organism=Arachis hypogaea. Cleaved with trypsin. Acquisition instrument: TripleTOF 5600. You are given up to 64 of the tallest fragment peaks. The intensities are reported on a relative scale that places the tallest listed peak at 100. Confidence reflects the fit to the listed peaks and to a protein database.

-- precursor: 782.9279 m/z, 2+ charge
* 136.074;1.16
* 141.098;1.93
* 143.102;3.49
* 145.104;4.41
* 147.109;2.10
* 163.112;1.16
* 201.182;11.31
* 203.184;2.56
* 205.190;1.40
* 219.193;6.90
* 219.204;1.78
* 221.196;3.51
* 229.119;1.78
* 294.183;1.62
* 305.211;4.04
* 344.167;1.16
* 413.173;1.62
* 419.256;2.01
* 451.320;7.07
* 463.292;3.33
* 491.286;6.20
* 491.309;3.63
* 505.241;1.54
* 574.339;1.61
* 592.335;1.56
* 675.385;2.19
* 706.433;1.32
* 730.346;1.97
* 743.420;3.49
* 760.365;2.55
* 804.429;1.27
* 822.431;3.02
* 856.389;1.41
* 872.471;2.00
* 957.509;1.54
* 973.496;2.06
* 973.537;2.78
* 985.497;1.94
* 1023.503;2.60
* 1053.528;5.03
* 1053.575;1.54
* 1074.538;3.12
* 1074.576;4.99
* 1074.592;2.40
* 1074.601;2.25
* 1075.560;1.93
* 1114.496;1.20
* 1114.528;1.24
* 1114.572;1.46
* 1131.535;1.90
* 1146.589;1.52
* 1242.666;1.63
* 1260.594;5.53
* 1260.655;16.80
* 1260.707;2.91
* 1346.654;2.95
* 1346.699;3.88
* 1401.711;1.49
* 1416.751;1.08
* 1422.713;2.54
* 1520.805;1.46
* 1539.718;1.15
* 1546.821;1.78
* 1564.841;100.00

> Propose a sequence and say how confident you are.
[iTRAQ8plex]-WTTEYEK[iTRAQ8plex] (confidence 99%)

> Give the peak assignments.
136.074 Imm-Y; 305.211 whole tag; 451.320 y1; 463.292 a1; 491.286 b1; 574.339 b2-18; 592.335 b2; 675.385 b3-18; 743.420 y3; 804.429 b4-18; 822.431 b4; 872.471 y4; 973.496 y5; 985.497 b5; 1074.576 y6; 1114.528 b6; 1564.841 precursor